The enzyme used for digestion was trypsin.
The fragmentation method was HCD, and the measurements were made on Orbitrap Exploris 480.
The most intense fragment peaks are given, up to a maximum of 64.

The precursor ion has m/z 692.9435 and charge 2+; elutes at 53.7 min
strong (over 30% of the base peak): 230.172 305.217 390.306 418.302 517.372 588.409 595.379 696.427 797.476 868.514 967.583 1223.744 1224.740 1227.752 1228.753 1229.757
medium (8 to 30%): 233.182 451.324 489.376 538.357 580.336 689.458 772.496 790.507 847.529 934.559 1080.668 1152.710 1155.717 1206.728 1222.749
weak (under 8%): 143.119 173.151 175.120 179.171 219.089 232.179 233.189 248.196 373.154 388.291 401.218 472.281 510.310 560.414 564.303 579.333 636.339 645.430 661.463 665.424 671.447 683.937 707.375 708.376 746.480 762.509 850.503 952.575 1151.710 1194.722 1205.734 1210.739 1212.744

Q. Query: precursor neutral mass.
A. 1383.872 Da, where the mass equals 2 times (m/z − 1.00728).

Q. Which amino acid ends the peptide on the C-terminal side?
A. Lysine [K].

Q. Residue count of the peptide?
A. Residue count: 8.

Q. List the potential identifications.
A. [TMTpro]-LVATTGSK[TMTpro], probability 99%

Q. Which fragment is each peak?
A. 305.217 = whole tag, 390.306 = a1, 418.302 = b1, 451.324 = y1, 489.376 = a2, 517.372 = b2, 538.357 = y2, 560.414 = a3, 588.409 = b3, 595.379 = y3, 661.463 = a4, 671.447 = b4-H2O, 683.937 = parent-H2O(2+), 689.458 = b4, 696.427 = y4, 762.509 = a5, 772.496 = b5-H2O, 790.507 = b5, 797.476 = y5, 847.529 = b6, 850.503 = y6-H2O, 868.514 = y6, 934.559 = b7, 967.583 = y7

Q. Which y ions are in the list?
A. y1, y2, y3, y4, y5, y6 and y7.